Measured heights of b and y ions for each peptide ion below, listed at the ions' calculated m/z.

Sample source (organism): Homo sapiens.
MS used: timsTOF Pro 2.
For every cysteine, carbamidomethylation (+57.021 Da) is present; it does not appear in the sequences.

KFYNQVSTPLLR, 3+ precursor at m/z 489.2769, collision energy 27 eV
[220.121, 5] "b3^2", [341.171, 65] "b5^2", [401.287, 27] "y3", [434.222, 55] "b7^2",
[439.234, 42] "b3", [498.340, 37] "y4", [553.277, 31] "b4", [599.388, 100] "y5",
[669.364, 5] "y11^2", [681.336, 75] "b5", [686.420, 99] "y6", [780.404, 38] "b6",
[785.488, 53] "y7", [867.436, 20] "b7", [913.547, 20] "y8"

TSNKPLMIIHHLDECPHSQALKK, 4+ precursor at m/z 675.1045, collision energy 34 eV
[303.130, 69] "b3", [386.705, 70] "b7^2", [431.225, 56] "b4", [454.769, 91] "y8^2",
[459.329, 53] "y4", [534.785, 62] "y9^2", [568.318, 62] "b10^2", [587.388, 55] "y5",
[599.306, 58] "y10^2", [636.848, 39] "b11^2", [674.420, 47] "y6", [693.390, 82] "b12^2",
[713.361, 54] "y12^2", [750.903, 59] "b13^2", [772.402, 63] "b7", [781.891, 79] "y13^2",
[811.478, 38] "y7", [815.424, 52] "b14^2", [850.420, 93] "y14^2", [885.486, 59] "b8",
[906.962, 46] "y15^2", [908.531, 29] "y8", [998.570, 37] "b9", [1085.567, 45] "y18^2",
[1134.093, 100] "y19^2", [1135.629, 31] "b10", [1312.631, 44] "y11", [1425.715, 6] "y12"

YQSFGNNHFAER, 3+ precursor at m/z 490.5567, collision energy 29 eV
[292.129, 54] "b2", [375.199, 53] "y3", [387.188, 39] "y6^2", [444.210, 31] "y7^2",
[472.720, 43] "y8^2", [522.267, 47] "y4", [546.255, 100] "y9^2", [583.251, 34] "b5",
[589.771, 45] "y10^2", [653.800, 30] "y11^2", [659.326, 54] "y5", [773.369, 28] "y6",
[811.337, 4] "b7", [887.412, 32] "y7", [944.433, 47] "y8", [948.396, 9] "b8",
[1091.502, 40] "y9"

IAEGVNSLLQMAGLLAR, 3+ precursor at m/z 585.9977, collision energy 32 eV
[371.193, 71] "b4", [472.324, 74] "y4", [486.787, 73] "y9^2", [529.346, 50] "y5",
[584.304, 53] "b6", [600.383, 66] "y6", [671.336, 100] "b7", [693.400, 35] "y13^2",
[731.423, 84] "y7", [784.420, 50] "b8", [786.432, 51] "y15^2", [859.482, 34] "y8",
[897.504, 73] "b9", [972.566, 38] "y9", [1025.563, 39] "b10", [1286.725, 17] "y12"

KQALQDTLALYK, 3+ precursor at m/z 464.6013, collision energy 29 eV
[212.134, 5] "y3^2", [285.174, 17] "b5^2", [304.194, 34] "y5^2", [310.176, 53] "y2",
[328.198, 38] "b3", [423.260, 22] "y3", [441.282, 36] "b4", [485.272, 16] "b9^2",
[494.297, 65] "y4", [569.341, 19] "b5", [607.381, 100] "y5", [684.367, 34] "b6",
[708.429, 28] "y6", [785.415, 29] "b7", [823.456, 41] "y7", [898.499, 20] "b8",
[951.515, 10] "y8", [969.536, 15] "b9"

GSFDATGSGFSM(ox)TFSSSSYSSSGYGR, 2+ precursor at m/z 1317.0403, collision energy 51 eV
[539.257, 63] "y5", [579.241, 81] "b6", [626.289, 90] "y6", [713.321, 47] "y7",
[876.385, 21] "y8", [927.384, 100] "b10", [1161.452, 73] "b12", [1224.513, 58] "y12",
[1472.629, 42] "y14"

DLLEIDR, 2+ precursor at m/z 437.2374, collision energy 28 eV
[290.146, 26] "y2", [471.245, 21] "b4", [532.273, 30] "y4", [645.357, 100] "y5",
[758.441, 29] "y6"

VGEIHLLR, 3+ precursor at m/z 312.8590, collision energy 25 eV
[288.203, 86] "y2", [401.287, 100] "y3", [419.251, 99] "y7^2", [538.346, 22] "y4",
[651.430, 50] "y5"

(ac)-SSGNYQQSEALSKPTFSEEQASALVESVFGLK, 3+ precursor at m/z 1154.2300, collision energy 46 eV
[388.146, 74] "b4", [551.210, 65] "b5", [650.387, 58] "y6", [679.268, 73] "b6",
[779.430, 72] "y7", [807.327, 81] "b7", [878.498, 34] "y8", [894.359, 54] "b8",
[1020.020, 53] "y19^2", [1023.401, 7] "b9", [1062.619, 53] "y10", [1084.068, 82] "y20^2",
[1094.438, 56] "b10", [1149.651, 29] "y11", [1156.519, 100] "b21^2", [1184.126, 16] "y22^2",
[1200.035, 30] "b22^2", [1207.523, 30] "b11", [1220.688, 44] "y12", [1292.096, 8] "b24^2",
[1294.555, 18] "b12", [1341.630, 49] "b25^2", [1348.747, 29] "y13", [1391.711, 55] "y26^2"

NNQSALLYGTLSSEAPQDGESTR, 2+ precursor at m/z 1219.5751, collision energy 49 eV
[357.152, 53] "b3", [444.184, 83] "b4", [549.263, 53] "y5", [628.305, 81] "b6",
[664.290, 82] "y6", [741.389, 89] "b7", [792.348, 20] "y7", [889.401, 100] "y8",
[904.452, 37] "b8", [960.438, 10] "y9", [961.474, 9] "b9", [1089.481, 65] "y10",
[1176.513, 60] "y11", [1262.638, 21] "b12", [1263.545, 9] "y12", [1349.670, 11] "b13",
[1534.698, 62] "y15", [1549.749, 69] "b15"

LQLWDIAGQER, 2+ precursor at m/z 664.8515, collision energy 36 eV
[242.150, 11] "b2", [355.234, 36] "b3", [432.220, 10] "y3", [489.242, 36] "y4",
[541.313, 12] "b4", [560.279, 69] "y5", [656.340, 7] "b5", [673.363, 32] "y6",
[769.424, 10] "b6", [788.390, 100] "y7", [840.461, 9] "b7", [897.483, 12] "b8",
[974.469, 76] "y8", [1087.553, 30] "y9", [1215.612, 14] "y10"

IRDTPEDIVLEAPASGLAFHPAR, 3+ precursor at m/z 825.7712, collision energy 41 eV
[343.209, 39] "y3", [356.685, 41] "b6^2", [385.219, 44] "b3", [414.198, 63] "b7^2",
[434.743, 53] "y8^2", [470.740, 56] "b8^2", [478.259, 9] "y9^2", [480.268, 28] "y4",
[486.267, 89] "b4", [520.275, 46] "b9^2", [562.304, 53] "y11^2", [576.817, 45] "b10^2",
[583.320, 4] "b5", [597.823, 27] "y12^2", [627.336, 28] "y5", [641.338, 89] "b11^2",
[662.344, 31] "y13^2", [676.856, 39] "b12^2", [698.373, 38] "y6", [712.362, 21] "b6",
[718.886, 32] "y14^2", [725.383, 28] "b13^2", [804.417, 77] "b15^2", [811.457, 16] "y7",
[824.962, 84] "y16^2", [827.389, 64] "b7", [868.479, 29] "y8", [889.470, 35] "b17^2",
[924.989, 23] "b18^2", [940.473, 34] "b8", [955.511, 23] "y9", [998.523, 17] "b19^2",
[1026.548, 17] "y10", [1039.542, 100] "b9", [1067.052, 35] "b20^2", [1103.561, 20] "y21^2",
[1123.601, 91] "y11", [1151.097, 38] "b22^2", [1152.626, 42] "b10", [1194.638, 26] "y12",
[1281.668, 22] "b11", [1323.680, 23] "y13", [1352.706, 26] "b12", [1436.765, 29] "y14",
[1520.796, 19] "b14", [1607.828, 18] "b15"

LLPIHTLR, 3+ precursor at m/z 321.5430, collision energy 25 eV
[288.203, 92] "y2", [389.251, 95] "y3", [526.310, 100] "y4", [639.394, 63] "y5",
[736.446, 64] "y6"